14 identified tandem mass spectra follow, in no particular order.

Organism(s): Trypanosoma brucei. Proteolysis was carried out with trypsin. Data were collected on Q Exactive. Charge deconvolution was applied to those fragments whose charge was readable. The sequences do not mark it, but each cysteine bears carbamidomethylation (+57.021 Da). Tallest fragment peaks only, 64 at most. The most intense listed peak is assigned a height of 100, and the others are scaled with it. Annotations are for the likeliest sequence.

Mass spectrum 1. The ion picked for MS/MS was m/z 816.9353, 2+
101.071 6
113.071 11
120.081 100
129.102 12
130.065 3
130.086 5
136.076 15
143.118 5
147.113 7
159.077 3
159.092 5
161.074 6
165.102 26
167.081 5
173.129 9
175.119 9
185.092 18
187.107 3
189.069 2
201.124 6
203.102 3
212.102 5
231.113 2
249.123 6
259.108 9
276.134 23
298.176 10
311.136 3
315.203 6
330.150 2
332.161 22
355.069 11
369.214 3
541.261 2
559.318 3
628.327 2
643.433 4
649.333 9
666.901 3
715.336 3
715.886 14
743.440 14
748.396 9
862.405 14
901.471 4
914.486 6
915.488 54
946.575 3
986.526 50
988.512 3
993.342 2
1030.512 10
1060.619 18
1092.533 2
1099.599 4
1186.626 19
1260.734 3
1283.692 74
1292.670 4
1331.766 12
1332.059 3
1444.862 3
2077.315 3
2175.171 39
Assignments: 175.12 [y1 +R]; 559.32 [y5]; 743.44 [y7 +AL]; 915.49 [y9 +GD]; 986.53 [y10 +A]; 1099.60 [y11 +L]; 1283.69 [y13 +PS]; 715.89 [y14^2 +F]; 203.10 [b2 +TT]; 185.09 [b2-H2O]; 332.16 [b3-H2O]; 173.13 [internal SL-CO]; 201.12 [internal SL]; 231.11 [internal TF-H2O]; 249.12 [internal TF]; 298.18 [internal PSL]; 369.21 [internal PSLA]; 541.26 [internal PSLAGD]; 120.08 [imm. F]
Candidate peptides:
  TTFPSLAGDALLEAAR, probability 99%
Precursor mass error: +2.5 ppm
Cleavages seen: 8 of 15
Observed mass: 1631.856 Da
Order taken from the database: P4-S5, G8-D9, A10-L11, L12-A15

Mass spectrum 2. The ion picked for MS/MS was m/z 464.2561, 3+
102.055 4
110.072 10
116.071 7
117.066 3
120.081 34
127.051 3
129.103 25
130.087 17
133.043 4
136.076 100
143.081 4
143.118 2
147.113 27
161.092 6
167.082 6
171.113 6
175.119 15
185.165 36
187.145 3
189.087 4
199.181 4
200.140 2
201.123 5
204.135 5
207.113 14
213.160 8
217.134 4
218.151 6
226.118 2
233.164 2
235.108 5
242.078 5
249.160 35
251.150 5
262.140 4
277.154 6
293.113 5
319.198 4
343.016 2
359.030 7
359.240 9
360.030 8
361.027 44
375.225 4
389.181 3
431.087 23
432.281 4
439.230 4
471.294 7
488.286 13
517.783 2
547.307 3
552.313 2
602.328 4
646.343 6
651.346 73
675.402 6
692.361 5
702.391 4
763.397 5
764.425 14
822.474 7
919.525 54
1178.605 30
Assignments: 147.11 [y1 +K]; 218.15 [y2 +A]; 319.20 [y3 +T]; 432.28 [y4 +I]; 547.31 [y5 +D]; 675.40 [y6 +K]; 822.47 [y7 +F]; 919.53 [y8 +P]; 517.78 [y9^2 +D]; 1178.61 [y11 +GS]; 646.34 [y12^2 +L]; 213.16 [b2 +VL]; 129.10 [y1-H2O]; 130.09 [y1-NH3]; 200.14 [y2-H2O]; 201.12 [y2-NH3]; 185.17 [a2]; 120.08 [imm. F]
Candidate peptides:
  VLGSDPFKDITAK, probability 99%
Precursor mass error: -2.8 ppm
Cleavages seen: 11 of 12
Observed mass: 1389.746 Da
Order taken from the database: G3-S4

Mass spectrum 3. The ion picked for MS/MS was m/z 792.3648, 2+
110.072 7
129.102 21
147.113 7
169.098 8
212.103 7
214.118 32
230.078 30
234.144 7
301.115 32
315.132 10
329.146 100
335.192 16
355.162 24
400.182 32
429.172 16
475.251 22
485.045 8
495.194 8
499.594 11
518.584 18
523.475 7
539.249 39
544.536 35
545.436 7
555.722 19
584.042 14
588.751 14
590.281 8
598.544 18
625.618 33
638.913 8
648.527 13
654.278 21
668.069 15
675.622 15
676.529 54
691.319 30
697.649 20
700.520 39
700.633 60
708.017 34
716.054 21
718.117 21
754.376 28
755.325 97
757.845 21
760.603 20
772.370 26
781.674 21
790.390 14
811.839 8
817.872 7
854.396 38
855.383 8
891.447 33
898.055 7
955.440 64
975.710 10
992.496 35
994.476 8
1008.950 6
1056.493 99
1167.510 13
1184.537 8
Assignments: 147.11 [y1 +K]; 234.14 [y2 +S]; 335.19 [y3 +T]; 539.25 [y5 +GM[Oxidation]]; 654.28 [y6 +D]; 755.33 [y7 +T]; 854.40 [y8 +V]; 955.44 [y9 +T]; 1056.49 [y10 +T]; 1184.54 [y11 +Q]; 214.12 [b2 +VN]; 329.15 [b3 +D]; 400.18 [b4 +A]; 129.10 [y1-H2O]; 475.25 [y5-CH4SO]; 590.28 [y6-CH4SO]; 790.39 [y8-CH4SO]; 891.45 [y9-CH4SO]; 992.50 [y10-CH4SO]; 1167.51 [y11-NH3]; 301.12 [internal NDA]; 315.13 [internal DAQ]; 429.17 [internal NDAQ]
Candidate peptides:
  VNDAQTTVTDGM[Oxidation]TSK, probability 99%
Precursor mass error: +0.4 ppm
Cleavages seen: 12 of 14
Observed mass: 1582.715 Da
Order taken from the database: V1-N2, G11-M12

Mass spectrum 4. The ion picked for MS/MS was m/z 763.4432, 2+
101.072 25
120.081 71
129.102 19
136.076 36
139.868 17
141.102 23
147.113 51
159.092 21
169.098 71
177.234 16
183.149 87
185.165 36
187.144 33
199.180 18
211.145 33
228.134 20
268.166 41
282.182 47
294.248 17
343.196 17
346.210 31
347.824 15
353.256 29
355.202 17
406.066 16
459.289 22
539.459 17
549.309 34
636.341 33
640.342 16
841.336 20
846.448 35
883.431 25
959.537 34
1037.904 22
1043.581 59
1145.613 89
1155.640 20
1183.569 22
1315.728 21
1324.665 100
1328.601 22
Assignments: 147.11 [y1 +K]; 346.21 [y4 +GAA]; 459.29 [y5 +L]; 846.45 [y8 +QCV]; 959.54 [y9 +I]; 1145.61 [y11 +SV]; 1315.73 [y13 +AV]; 211.15 [b2 +LP]; 282.18 [b3 +A]; 129.10 [y1-H2O]; 183.15 [a2]; 268.17 [internal PAV]; 101.07 [imm. Q]
Candidate peptides:
  LPAVSVIQCVLGAAK, probability 99%
Precursor mass error: +1.4 ppm
Cleavages seen: 8 of 14
Observed mass: 1524.872 Da
Order taken from the database: L1-P2, S5-V6, Q8-V10, G12-A14

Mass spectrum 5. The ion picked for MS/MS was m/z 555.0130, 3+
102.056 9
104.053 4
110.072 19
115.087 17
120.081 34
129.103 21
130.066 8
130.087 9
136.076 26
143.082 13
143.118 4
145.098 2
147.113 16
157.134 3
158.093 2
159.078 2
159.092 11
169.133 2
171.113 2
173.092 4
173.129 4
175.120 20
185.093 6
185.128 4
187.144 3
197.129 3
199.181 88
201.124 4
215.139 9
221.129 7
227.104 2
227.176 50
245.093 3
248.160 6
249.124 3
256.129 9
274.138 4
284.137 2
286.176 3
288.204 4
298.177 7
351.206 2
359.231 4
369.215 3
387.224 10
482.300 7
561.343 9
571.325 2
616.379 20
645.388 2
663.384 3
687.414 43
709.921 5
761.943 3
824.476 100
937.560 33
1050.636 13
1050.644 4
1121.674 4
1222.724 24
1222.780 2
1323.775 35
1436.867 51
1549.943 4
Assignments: 175.12 [y1 +R]; 288.20 [y2 +L]; 616.38 [y5 +TQV]; 687.41 [y6 +A]; 824.48 [y7 +H]; 937.56 [y8 +L]; 1050.64 [y9 +L]; 1121.67 [y10 +A]; 561.34 [y10^2]; 1222.72 [y11 +T]; 1323.78 [y12 +T]; 1436.87 [y13 +L]; 1549.94 [y14 +L]; 227.18 [b2 +LL]; 158.09 [y1-NH3]; 709.92 [y13-H2O^2]; 199.18 [a2]; 145.10 [internal TA-CO]; 157.13 [internal AL-CO]; 173.09 [internal TA]; 185.13 [internal AL]; 187.14 [internal LT-CO]; 197.13 [internal LT-H2O]; 215.14 [internal LT]; 256.13 [internal TTA-H2O]; 274.14 [internal TTA]; 286.18 [internal TAL]; 387.22 [internal LTTA]; 110.07 [imm. H]
Candidate peptides:
  LLLTTALLHATQVLR, probability 99%
Precursor mass error: -1.2 ppm
Cleavages seen: 12 of 14
Observed mass: 1662.017 Da
Order taken from the database: T11-V13

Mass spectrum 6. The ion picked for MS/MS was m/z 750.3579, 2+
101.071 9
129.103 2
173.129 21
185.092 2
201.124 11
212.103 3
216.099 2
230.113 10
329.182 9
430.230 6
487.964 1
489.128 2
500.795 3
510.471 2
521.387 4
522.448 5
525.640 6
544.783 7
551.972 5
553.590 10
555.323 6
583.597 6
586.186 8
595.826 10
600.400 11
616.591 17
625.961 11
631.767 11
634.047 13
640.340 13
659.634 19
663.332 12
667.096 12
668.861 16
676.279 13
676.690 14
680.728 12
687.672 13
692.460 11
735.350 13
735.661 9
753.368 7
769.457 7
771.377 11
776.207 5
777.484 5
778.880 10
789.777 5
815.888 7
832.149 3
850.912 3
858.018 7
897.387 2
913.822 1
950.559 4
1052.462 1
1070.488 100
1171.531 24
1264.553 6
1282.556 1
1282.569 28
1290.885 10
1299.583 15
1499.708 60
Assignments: 771.38 [y7]; 1070.49 [y10 +PSD]; 1171.53 [y11 +T]; 1299.58 [y12 +Q]; 201.12 [b2 +TV]; 329.18 [b3 +Q]; 430.23 [b4 +T]; 753.37 [y7-H2O]; 1282.57 [y12-NH3]; 173.13 [a2]; 1499.71 [p]; 212.10 [internal SAA-H2O]; 230.11 [internal SAA]; 101.07 [imm. Q]
Candidate peptides:
  TVQTPSDHETSAAR, probability 90%
Precursor mass error: +0.0 ppm
Cleavages seen: 4 of 13
Observed mass: 1498.701 Da
Order taken from the database: T1-V2, P5-D7, H8-R14

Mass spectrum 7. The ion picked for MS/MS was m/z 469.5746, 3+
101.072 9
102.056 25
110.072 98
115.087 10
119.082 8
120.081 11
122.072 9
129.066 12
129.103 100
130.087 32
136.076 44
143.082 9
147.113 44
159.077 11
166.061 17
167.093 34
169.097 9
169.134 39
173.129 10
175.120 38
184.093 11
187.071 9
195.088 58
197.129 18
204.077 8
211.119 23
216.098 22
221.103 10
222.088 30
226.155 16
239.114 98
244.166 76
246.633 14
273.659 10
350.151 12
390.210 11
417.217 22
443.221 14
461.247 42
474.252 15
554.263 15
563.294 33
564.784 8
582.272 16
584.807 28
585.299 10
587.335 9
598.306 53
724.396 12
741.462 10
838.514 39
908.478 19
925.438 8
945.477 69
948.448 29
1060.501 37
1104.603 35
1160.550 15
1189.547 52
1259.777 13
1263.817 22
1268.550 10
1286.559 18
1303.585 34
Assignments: 147.11 [y1 +K]; 244.17 [y2 +P]; 474.25 [y4 +TE]; 587.34 [y5 +I]; 724.40 [y6 +H]; 584.81 [y10^2]; 239.11 [b2 +TH]; 582.27 [b10^2]; 129.10 [y1-H2O]; 130.09 [y1-NH3]; 226.16 [y2-H2O]; 908.48 [y8-CH4SO]; 1104.60 [y10-CH4SO]; 221.10 [b2-H2O]; 417.22 [b4-H2O]; 211.12 [a2]; 102.06 [imm. E]; 110.07 [imm. H]
Candidate peptides:
  THPVTM[Oxidation]HITEPK, probability 99%
Precursor mass error: -0.3 ppm
Cleavages seen: 6 of 11
Observed mass: 1405.702 Da
Order taken from the database: T1-H2, P3-M6, T9-E10

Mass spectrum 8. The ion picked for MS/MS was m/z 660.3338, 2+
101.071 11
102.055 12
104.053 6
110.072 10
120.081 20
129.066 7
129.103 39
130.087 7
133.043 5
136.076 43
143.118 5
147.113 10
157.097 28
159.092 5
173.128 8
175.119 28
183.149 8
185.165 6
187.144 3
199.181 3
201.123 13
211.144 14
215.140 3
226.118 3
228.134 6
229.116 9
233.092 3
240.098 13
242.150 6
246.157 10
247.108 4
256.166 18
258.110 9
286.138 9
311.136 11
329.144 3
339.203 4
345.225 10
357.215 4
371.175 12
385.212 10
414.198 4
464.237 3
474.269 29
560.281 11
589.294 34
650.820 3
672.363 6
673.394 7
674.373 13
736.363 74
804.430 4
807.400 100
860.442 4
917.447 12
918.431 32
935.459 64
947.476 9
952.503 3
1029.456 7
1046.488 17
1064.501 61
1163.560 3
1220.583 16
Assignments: 175.12 [y1 +R]; 246.16 [y2 +A]; 345.23 [y3 +V]; 474.27 [y4 +E]; 589.29 [y5 +D]; 736.36 [y6 +F]; 807.40 [y7 +A]; 935.46 [y8 +Q]; 1064.50 [y9 +E]; 1163.56 [y10 +V]; 1220.58 [y11 +G]; 157.10 [b2 +VG]; 256.17 [b3 +V]; 385.21 [b4 +E]; 917.45 [y8-H2O]; 918.43 [y8-NH3]; 1046.49 [y9-H2O]; 129.10 [a2]; 357.22 [a4]; 201.12 [internal VE-CO]; 229.12 [internal VE]; 240.10 [internal EQ-H2O]; 258.11 [internal EQ]; 286.14 [internal GVE]; 311.14 [internal EQA-H2O]; 329.14 [internal EQA]; 414.20 [internal GVEQ]; 101.07 [imm. Q]; 102.06 [imm. E]; 120.08 [imm. F]
Candidate peptides:
  VGVEQAFDEVAR, probability 99%
Precursor mass error: +1.0 ppm
Cleavages seen: 11 of 11
Observed mass: 1318.653 Da
Order taken from the database: none

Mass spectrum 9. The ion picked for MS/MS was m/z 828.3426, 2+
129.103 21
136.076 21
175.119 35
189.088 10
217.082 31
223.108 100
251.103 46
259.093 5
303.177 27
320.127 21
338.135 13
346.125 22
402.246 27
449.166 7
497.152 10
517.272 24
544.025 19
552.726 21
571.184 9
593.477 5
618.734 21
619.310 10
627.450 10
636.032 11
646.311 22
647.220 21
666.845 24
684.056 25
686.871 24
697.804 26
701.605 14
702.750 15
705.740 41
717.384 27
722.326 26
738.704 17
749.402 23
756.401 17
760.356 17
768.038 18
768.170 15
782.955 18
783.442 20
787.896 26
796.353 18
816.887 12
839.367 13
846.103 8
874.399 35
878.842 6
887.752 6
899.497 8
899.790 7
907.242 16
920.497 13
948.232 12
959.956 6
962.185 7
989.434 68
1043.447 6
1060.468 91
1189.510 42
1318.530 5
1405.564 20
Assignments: 175.12 [y1 +R]; 303.18 [y2 +Q]; 402.25 [y3 +V]; 517.27 [y4 +D]; 646.31 [y5 +E]; 760.36 [y6 +N]; 874.40 [y7 +N]; 989.43 [y8 +D]; 1060.47 [y9 +A]; 1189.51 [y10 +E]; 1318.53 [y11 +E]; 1405.56 [y12 +S]; 251.10 [b2 +SY]; 338.14 [b3 +S]; 1043.45 [y9-NH3]; 320.13 [b3-H2O]; 449.17 [b4-H2O]; 223.11 [a2]; 189.09 [internal SE-CO]; 217.08 [internal SE]; 259.09 [internal EE]; 346.13 [internal SEE]; 136.08 [imm. Y]
Candidate peptides:
  SYSEEADNNEDVQR, probability 99%
Precursor mass error: -0.0 ppm
Cleavages seen: 12 of 13
Observed mass: 1654.671 Da
Order taken from the database: S1-Y2

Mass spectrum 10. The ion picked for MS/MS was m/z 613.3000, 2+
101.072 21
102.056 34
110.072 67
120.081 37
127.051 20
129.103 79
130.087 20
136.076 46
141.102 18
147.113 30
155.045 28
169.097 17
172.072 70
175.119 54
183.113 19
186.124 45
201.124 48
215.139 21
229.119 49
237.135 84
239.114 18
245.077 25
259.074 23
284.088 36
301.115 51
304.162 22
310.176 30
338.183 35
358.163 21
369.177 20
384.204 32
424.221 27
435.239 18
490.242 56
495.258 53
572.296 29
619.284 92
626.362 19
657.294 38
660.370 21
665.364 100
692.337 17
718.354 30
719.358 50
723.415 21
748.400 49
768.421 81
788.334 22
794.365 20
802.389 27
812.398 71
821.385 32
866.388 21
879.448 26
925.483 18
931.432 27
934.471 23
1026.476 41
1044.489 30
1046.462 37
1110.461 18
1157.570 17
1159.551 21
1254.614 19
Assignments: 147.11 [y1 +K]; 310.18 [y2 +Y]; 424.22 [y3 +N]; 495.26 [y4 +A]; 665.36 [y6 +GL]; 812.40 [y7 +M[Oxidation]]; 925.48 [y8 +L]; 172.07 [b2 +GN]; 301.12 [b3 +E]; 129.10 [y1-H2O]; 130.09 [y1-NH3]; 748.40 [y7-CH4SO]; 155.05 [b2-NH3]; 284.09 [b3-NH3]; 102.06 [imm. E]; 136.08 [imm. Y]
Candidate peptides:
  GNELM[Oxidation]GLANYK, probability 99%
Precursor mass error: +3.7 ppm
Cleavages seen: 8 of 10
Observed mass: 1224.585 Da
Order taken from the database: G1-N2, G6-L7

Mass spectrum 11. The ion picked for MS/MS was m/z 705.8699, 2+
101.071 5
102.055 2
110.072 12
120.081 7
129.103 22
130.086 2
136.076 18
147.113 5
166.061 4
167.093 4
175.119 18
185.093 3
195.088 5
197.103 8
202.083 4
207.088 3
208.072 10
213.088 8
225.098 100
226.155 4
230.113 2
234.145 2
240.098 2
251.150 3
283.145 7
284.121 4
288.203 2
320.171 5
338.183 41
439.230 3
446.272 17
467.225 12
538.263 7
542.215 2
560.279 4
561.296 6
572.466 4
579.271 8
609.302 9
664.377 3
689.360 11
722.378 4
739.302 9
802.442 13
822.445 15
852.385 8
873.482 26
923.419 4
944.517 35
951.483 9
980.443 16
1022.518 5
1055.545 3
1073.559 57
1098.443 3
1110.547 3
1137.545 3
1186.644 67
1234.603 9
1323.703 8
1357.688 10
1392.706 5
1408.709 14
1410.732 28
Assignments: 175.12 [y1 +R]; 446.27 [y4 +ATV]; 561.30 [y5 +D]; 689.36 [y6 +Q]; 802.44 [y7 +L]; 873.48 [y8 +A]; 944.52 [y9 +A]; 1073.56 [y10 +E]; 1186.64 [y11 +L]; 1323.70 [y12 +H]; 225.10 [b2 +SH]; 338.18 [b3 +L]; 467.23 [b4 +E]; 538.26 [b5 +A]; 609.30 [b6 +A]; 722.38 [b7 +L]; 1137.55 [b11]; 1055.55 [y10-H2O]; 207.09 [b2-H2O]; 320.17 [b3-H2O]; 560.28 [b11-H2O^2]; 197.10 [a2]; 439.23 [a4]; 1410.73 [p]; 251.15 [internal HL]; 101.07 [imm. Q]; 102.06 [imm. E]; 110.07 [imm. H]
Candidate peptides:
  SHLEAALQDATVR, probability 99%
Precursor mass error: -0.7 ppm
Cleavages seen: 11 of 12
Observed mass: 1409.725 Da
Order taken from the database: A10-T11

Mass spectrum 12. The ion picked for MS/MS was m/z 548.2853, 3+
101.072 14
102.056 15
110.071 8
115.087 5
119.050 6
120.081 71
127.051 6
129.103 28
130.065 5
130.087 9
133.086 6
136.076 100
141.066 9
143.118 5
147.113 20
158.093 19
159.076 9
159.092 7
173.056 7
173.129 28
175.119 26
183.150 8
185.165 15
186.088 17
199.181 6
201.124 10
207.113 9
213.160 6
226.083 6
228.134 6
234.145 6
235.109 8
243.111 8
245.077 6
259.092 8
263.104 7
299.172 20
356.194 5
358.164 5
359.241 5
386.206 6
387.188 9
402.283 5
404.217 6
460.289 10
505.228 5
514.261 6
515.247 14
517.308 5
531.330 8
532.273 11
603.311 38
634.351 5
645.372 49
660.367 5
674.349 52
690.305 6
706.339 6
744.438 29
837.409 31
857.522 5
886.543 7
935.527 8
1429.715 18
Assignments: 175.12 [y1 +R]; 359.24 [y3 +IA]; 460.29 [y4 +T]; 531.33 [y5 +A]; 645.37 [y6 +N]; 744.44 [y7 +V]; 857.52 [y8 +I]; 173.06 [b2 +GD]; 158.09 [y1-NH3]; 101.07 [imm. Q]; 102.06 [imm. E]
Candidate peptides:
  GDEELNQIVNATIAR, probability 99%
Precursor mass error: +1.1 ppm
Cleavages seen: 8 of 14
Observed mass: 1641.834 Da
Order taken from the database: G1-D2, E3-Q7, I13-A14

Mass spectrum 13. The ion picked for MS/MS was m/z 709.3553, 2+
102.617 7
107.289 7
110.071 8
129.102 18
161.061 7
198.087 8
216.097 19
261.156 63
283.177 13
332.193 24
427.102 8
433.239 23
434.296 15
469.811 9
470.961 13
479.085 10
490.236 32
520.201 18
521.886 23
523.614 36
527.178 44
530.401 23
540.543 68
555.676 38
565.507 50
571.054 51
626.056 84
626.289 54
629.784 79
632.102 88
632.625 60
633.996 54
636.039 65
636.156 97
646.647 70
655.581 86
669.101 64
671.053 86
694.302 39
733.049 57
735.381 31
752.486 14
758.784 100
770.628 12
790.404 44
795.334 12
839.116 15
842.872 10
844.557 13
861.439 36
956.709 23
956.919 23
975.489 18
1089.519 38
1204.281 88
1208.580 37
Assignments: 261.16 [y3 +GGK]; 332.19 [y4 +A]; 433.24 [y5 +T]; 790.40 [y8 +TQQ]; 861.44 [y9 +A]; 975.49 [y10 +N]; 1089.52 [y11 +N]; 216.10 [b3 +AGS]; 129.10 [y1-H2O]; 198.09 [b3-H2O]
Candidate peptides:
  AGSLNNATQQTAGGK, probability 90%
Precursor mass error: +0.2 ppm
Cleavages seen: 8 of 14
Observed mass: 1416.696 Da
Order taken from the database: A1-S3, T8-Q10, G13-K15

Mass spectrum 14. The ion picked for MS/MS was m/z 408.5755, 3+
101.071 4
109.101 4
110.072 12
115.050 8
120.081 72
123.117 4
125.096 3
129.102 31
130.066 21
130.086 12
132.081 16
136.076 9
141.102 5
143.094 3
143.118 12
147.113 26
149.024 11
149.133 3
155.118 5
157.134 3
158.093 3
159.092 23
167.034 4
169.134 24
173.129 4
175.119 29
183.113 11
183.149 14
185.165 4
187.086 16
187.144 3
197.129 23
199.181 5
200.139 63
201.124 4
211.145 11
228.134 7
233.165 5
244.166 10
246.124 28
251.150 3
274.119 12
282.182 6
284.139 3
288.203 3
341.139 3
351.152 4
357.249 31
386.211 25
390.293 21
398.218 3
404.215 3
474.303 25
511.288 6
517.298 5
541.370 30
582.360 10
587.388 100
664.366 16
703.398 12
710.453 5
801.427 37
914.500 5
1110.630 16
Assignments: 147.11 [y1 +K]; 404.22 [y3 +QE]; 517.30 [y4 +L]; 664.37 [y5 +F]; 801.43 [y6 +H]; 1110.63 [y9 +PVI]; 211.15 [b2 +LP]; 129.10 [y1-H2O]; 130.09 [y1-NH3]; 183.15 [a2]; 398.22 [internal IHF]; 101.07 [imm. Q]; 110.07 [imm. H]; 120.08 [imm. F]
Candidate peptides:
  LPVIHFLQEK, probability 99%
Precursor mass error: -2.2 ppm
Cleavages seen: 7 of 9
Observed mass: 1222.705 Da
Order taken from the database: V3-I4, Q8-E9